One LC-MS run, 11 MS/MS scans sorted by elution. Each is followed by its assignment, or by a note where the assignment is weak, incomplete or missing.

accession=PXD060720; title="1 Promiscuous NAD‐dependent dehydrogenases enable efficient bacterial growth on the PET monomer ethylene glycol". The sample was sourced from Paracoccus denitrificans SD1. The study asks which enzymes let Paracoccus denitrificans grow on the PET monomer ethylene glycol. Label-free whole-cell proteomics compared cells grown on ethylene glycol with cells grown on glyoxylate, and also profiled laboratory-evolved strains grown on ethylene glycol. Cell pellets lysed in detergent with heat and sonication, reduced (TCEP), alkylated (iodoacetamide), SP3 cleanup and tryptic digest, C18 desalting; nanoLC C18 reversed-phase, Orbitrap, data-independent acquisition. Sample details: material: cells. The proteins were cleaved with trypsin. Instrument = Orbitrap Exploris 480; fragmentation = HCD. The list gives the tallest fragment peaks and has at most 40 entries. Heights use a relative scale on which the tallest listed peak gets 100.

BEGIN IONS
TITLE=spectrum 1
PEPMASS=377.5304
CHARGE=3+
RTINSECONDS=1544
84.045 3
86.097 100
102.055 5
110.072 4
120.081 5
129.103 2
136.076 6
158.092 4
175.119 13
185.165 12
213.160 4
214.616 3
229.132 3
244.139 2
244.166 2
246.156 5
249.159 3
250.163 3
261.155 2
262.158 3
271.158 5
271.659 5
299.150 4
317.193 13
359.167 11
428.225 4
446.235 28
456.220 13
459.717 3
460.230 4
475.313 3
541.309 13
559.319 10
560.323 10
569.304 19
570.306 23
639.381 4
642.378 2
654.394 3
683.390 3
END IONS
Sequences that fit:
- LVASYHGMPR [0.90]
Cleavages seen: 4 of 9
Protein: Ferrochelatase (hemH, A1B576)
Neutral mass: 1129.569 Da
Fragment assignments: 175.119 is y1, 460.230 is y4, 299.150 is y5++, 459.717 is y8++, 213.160 is b2, 158.092 is y1-NH3, 185.165 is a2, 86.097 is L/I immonium, 110.072 is H immonium, 136.076 is Y immonium

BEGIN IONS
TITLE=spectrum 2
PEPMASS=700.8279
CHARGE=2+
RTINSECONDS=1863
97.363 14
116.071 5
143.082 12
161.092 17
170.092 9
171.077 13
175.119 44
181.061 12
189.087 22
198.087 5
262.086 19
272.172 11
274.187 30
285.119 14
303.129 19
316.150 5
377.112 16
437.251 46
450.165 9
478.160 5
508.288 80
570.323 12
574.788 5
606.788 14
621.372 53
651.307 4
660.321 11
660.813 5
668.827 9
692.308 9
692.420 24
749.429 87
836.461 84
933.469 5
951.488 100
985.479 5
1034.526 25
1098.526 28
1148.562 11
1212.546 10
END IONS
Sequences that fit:
- STNM(ox)DSGAIAYVR [0.99]
Cleavages seen: 10 of 12
Protein: UTP--glucose-1-phosphate uridylyltransferase (Pden_2297, A1B4E4)
Neutral mass: 1399.641 Da
Fragment assignments: 175.119 is y1, 274.187 is y2, 437.251 is y3, 508.288 is y4, 621.372 is y5, 749.429 is y7, 836.461 is y8, 951.488 is y9, 1098.526 is y10, 606.788 is y11++, 189.087 is b2, 303.129 is b3, 450.165 is b4, 1034.526 is y10-CH4SO, 1148.562 is y11-CH4SO, 574.788 is y11-CH4SO++, 171.077 is b2-H2O, 285.119 is b3-H2O, 161.092 is a2, 668.827 is precursor-CH4SO++, 692.308 is precursor-NH3++, 262.086 is int. NM(ox), 377.112 is int. NM(ox)D, 478.160 is int. TNM(ox)D

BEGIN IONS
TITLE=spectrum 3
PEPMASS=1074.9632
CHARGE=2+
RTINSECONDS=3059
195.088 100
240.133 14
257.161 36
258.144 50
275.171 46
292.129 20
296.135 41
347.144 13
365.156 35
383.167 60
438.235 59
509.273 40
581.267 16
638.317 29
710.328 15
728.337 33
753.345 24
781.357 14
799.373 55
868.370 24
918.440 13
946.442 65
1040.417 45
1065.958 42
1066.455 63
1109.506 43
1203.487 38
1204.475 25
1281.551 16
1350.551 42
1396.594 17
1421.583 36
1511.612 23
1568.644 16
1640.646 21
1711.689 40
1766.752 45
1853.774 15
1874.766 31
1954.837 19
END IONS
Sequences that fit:
- HGTSPTFAFYGDDDEAYQK [0.98]
Cleavages seen: 14 of 18
Protein: ABC polyamine transporter, periplasmic substrate-binding protein (Pden_4502, A1BAM2)
Neutral mass: 2147.912 Da
Fragment assignments: 275.171 is y2, 438.235 is y3, 509.273 is y4, 638.317 is y5, 753.345 is y6, 868.370 is y7, 1040.417 is y9, 1203.487 is y10, 1350.551 is y11, 1421.583 is y12, 1568.644 is y13, 1766.752 is y15, 1853.774 is y16, 1954.837 is y17, 195.088 is b2, 296.135 is b3, 383.167 is b4, 581.267 is b6, 728.337 is b7, 799.373 is b8, 946.442 is b9, 1109.506 is b10, 1281.551 is b12, 1396.594 is b13, 1511.612 is b14, 1640.646 is b15, 1711.689 is b16, 1874.766 is b17, 257.161 is y2-H2O, 258.144 is y2-NH3, 365.156 is b4-H2O, 710.328 is b7-H2O, 781.357 is b8-H2O, 1065.958 is precursor-H2O++, 1066.455 is precursor-NH3++, 292.129 is int. YQ

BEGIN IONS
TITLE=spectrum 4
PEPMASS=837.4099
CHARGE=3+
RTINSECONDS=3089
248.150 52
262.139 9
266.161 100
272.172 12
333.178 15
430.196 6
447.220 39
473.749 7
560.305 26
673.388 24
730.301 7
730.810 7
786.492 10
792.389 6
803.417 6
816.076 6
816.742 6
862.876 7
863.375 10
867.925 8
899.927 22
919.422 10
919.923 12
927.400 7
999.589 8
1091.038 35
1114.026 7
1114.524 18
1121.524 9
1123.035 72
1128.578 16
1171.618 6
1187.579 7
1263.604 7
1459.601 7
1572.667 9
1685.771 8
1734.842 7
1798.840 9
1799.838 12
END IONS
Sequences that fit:
- HKPTFTPHMDM(ox)GDNVIIINADK [0.50]
- HKPTFTPHM(ox)DMGDNVIIINADK [0.50]
Localization is not certain.
Protein: Large ribosomal subunit protein uL13 (rplM, A1B6A9)
Neutral mass: 2509.208 Da
Fragment assignments for the leading candidate: 262.139 is y2, 333.178 is y3, 447.220 is y4, 560.305 is y5, 673.388 is y6, 999.589 is y9, 1798.840 is y16, 899.927 is y16++, 1123.035 is y20++, 266.161 is b2, 473.749 is b8++, 862.876 is b15++, 919.422 is b16++, 430.196 is y4-NH3, 1734.842 is y16-CH4SO, 867.925 is y16-CH4SO++, 1091.038 is y20-CH4SO++, 1114.026 is y20-H2O++, 1114.524 is y20-NH3++, 248.150 is b2-H2O, 816.076 is precursor-CH4SO+++, 863.375 is b15++ 13C, 919.923 is b16++ 13C, 1799.838 is y16 13C

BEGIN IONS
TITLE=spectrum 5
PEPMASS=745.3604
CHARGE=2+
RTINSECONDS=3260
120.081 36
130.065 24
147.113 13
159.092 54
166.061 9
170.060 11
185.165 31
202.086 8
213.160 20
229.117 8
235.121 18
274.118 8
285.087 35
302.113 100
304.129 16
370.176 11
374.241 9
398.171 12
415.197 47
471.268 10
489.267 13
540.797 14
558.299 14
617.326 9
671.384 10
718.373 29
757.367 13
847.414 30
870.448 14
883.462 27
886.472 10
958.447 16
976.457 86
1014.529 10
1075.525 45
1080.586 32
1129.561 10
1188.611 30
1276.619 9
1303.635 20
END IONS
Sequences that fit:
- WDLVEETQDQVK [0.99]
Cleavages seen: 10 of 11
Protein: DNA-directed RNA polymerase subunit beta' (rpoC, A1B017)
Neutral mass: 1488.706 Da
Fragment assignments: 147.113 is y1, 374.241 is y3, 489.267 is y4, 617.326 is y5, 718.373 is y6, 847.414 is y7, 976.457 is y8, 1075.525 is y9, 1188.611 is y10, 1303.635 is y11, 302.113 is b2, 415.197 is b3, 958.447 is y8-H2O, 274.118 is a2, 185.165 is int. LV-CO, 213.160 is int. LV, 229.117 is int. DL, 159.092 is W immonium

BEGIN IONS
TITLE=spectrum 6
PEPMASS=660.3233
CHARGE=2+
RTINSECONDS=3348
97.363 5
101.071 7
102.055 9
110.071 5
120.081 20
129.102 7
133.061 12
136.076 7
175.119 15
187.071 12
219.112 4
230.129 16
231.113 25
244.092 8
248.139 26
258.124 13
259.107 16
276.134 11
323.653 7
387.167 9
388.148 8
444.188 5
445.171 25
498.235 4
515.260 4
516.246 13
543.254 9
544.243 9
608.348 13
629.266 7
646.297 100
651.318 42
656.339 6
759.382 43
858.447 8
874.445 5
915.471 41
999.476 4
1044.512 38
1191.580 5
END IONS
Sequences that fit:
- QFEGVIPNMER [0.99]
Cleavages seen: 7 of 10
Protein: UvrABC system protein A (uvrA, A1B4A0)
Neutral mass: 1318.632 Da
Fragment assignments: 175.119 is y1, 646.297 is y5, 323.653 is y5++, 759.382 is y6, 858.447 is y7, 915.471 is y8, 1044.512 is y9, 1191.580 is y10, 276.134 is b2, 629.266 is y5-NH3, 258.124 is b2-H2O, 259.107 is b2-NH3, 387.167 is b3-H2O, 388.148 is b3-NH3, 444.188 is b4-H2O, 445.171 is b4-NH3, 543.254 is b5-H2O, 544.243 is b5-NH3, 656.339 is b6-H2O, 101.071 is a1, 248.139 is a2, 651.318 is precursor-H2O++, 187.071 is int. EG, 102.055 is E immonium, 120.081 is F immonium

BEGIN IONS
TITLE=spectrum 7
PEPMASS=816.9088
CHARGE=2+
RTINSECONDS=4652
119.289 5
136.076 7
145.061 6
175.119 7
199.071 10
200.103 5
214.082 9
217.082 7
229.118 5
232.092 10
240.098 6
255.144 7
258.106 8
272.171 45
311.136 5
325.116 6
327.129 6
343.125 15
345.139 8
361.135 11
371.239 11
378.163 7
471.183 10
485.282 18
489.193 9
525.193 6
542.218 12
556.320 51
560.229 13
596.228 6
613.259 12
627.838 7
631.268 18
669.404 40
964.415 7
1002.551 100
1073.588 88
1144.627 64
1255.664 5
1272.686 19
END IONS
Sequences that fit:
- SGSEQAAWFIANVPR [0.99]
Cleavages seen: 12 of 14
Protein: Glycoside hydrolase, family 25 (Pden_2185, A1B433)
Neutral mass: 1631.803 Da
Fragment assignments: 175.119 is y1, 272.171 is y2, 371.239 is y3, 485.282 is y4, 556.320 is y5, 669.404 is y6, 1002.551 is y8, 1073.588 is y9, 1144.627 is y10, 1272.686 is y11, 145.061 is b2, 232.092 is b3, 361.135 is b4, 489.193 is b5, 560.229 is b6, 631.268 is b7, 964.415 is b9, 255.144 is y2-NH3, 1255.664 is y11-NH3, 214.082 is b3-H2O, 343.125 is b4-H2O, 471.183 is b5-H2O, 542.218 is b6-H2O, 613.259 is b7-H2O, 199.071 is int. SE-H2O, 200.103 is int. QA, 217.082 is int. SE, 327.129 is int. SEQ-H2O, 345.139 is int. SEQ

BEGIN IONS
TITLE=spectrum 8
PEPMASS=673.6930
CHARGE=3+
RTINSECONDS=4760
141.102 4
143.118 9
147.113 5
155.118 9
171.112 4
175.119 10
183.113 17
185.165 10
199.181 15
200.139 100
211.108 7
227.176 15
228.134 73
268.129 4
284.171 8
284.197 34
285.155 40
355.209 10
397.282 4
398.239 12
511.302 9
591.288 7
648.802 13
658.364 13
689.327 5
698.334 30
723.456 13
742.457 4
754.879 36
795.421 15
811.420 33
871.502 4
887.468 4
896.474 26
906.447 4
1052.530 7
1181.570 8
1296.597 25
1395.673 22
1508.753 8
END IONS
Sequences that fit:
- NLGLLIVDEEQHFGVAHK [0.99]
Cleavages seen: 13 of 17
Protein: Transcription-repair-coupling factor (mfd, A1B8N3)
Neutral mass: 2018.057 Da
Fragment assignments: 147.113 is y1, 284.171 is y2, 355.209 is y3, 511.302 is y5, 658.364 is y6, 795.421 is y7, 1052.530 is y9, 1181.570 is y10, 591.288 is y10++, 1296.597 is y11, 648.802 is y11++, 1395.673 is y12, 698.334 is y12++, 811.420 is y14++, 896.474 is y16++, 228.134 is b2, 285.155 is b3, 398.239 is b4, 906.447 is y8-NH3, 689.327 is y12-H2O++, 887.468 is y16-H2O++, 211.108 is b2-NH3, 268.129 is b3-NH3, 200.139 is a2, 143.118 is int. LG-CO, 171.112 is int. LG, 199.181 is int. LL-CO, 227.176 is int. LL, 284.197 is int. LGL, 397.282 is int. LGLL

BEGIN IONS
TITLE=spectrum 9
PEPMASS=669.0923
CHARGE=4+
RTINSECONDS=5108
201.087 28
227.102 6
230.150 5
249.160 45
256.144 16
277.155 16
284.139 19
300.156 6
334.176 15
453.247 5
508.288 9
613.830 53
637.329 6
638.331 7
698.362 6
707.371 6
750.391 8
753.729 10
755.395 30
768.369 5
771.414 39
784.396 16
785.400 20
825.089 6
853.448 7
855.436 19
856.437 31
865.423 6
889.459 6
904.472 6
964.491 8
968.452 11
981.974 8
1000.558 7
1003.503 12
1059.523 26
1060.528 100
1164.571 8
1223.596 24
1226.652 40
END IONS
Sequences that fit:
- AEVDPAHFTPVPWPETKPAEWLR [0.90]
Cleavages seen: 8 of 22
Protein: Peptidase M24 (Pden_2193, A1B441)
Neutral mass: 2672.340 Da
Fragment assignments: 771.414 is y6, 1000.558 is y8, 1226.652 is y10, 613.830 is y10++, 755.395 is y12++, 753.729 is y19+++, 825.089 is y21+++, 201.087 is b2, 300.156 is b3, 968.452 is b9, 1164.571 is b11, 698.362 is y11-NH3++

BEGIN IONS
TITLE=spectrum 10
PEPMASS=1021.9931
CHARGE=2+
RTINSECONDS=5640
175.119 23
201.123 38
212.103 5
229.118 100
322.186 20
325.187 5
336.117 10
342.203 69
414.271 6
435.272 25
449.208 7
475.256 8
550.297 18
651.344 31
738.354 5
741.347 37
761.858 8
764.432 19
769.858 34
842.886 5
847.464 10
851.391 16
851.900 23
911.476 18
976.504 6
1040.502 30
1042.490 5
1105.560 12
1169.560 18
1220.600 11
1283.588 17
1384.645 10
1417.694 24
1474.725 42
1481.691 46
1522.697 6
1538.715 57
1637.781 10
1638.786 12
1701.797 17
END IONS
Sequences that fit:
- DLLYGPTNEEM(ox)ITDIFR [0.99]
Cleavages seen: 15 of 16
Protein: Proline--tRNA ligase (proS, A1B1L0)
Neutral mass: 2041.972 Da
Fragment assignments: 175.119 is y1, 322.186 is y2, 435.272 is y3, 550.297 is y4, 651.344 is y5, 764.432 is y6, 911.476 is y7, 1040.502 is y8, 1169.560 is y9, 1283.588 is y10, 1384.645 is y11, 1481.691 is y12, 741.347 is y12++, 1538.715 is y13, 769.858 is y13++, 1701.797 is y14, 851.391 is y14++, 229.118 is b2, 342.203 is b3, 847.464 is y7-CH4SO, 976.504 is y8-CH4SO, 1417.694 is y12-CH4SO, 1637.781 is y14-CH4SO, 842.886 is y14-NH3++, 201.123 is a2, 851.900 is y14++ 13C, 1638.786 is y14-CH4SO 13C

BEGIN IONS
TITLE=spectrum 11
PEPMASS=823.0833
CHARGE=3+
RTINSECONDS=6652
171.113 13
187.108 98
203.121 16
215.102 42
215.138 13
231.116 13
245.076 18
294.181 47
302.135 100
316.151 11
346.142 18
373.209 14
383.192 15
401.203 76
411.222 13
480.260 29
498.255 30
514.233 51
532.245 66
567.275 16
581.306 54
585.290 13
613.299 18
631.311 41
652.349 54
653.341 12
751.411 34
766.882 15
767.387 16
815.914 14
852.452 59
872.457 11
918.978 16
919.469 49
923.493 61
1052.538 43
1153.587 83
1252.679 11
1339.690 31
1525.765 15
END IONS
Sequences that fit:
- SVDVMVPTLGESVTEATVATWFK [0.99]
Cleavages seen: 17 of 22
Protein: Dihydrolipoyllysine-residue succinyltransferase component of 2-oxoglutarate dehydrogenase complex (Pden_0554, A1AZH2)
Neutral mass: 2466.228 Da
Fragment assignments: 294.181 is y2, 480.260 is y3, 581.306 is y4, 652.349 is y5, 751.411 is y6, 852.452 is y7, 923.493 is y8, 1052.538 is y9, 1153.587 is y10, 1252.679 is y11, 1339.690 is y12, 1525.765 is y14, 918.978 is y17++, 187.108 is b2, 302.135 is b3, 401.203 is b4, 532.245 is b5, 631.311 is b6, 383.192 is b4-H2O, 514.233 is b5-H2O, 613.299 is b6-H2O, 373.209 is a4, 171.113 is int. LG, 203.121 is int. VM-CO, 215.102 is int. VD, 215.138 is int. TL, 231.116 is int. VM, 316.151 is int. ESV, 346.142 is int. DVM, 498.255 is int. PTLGE, 585.290 is int. PTLGES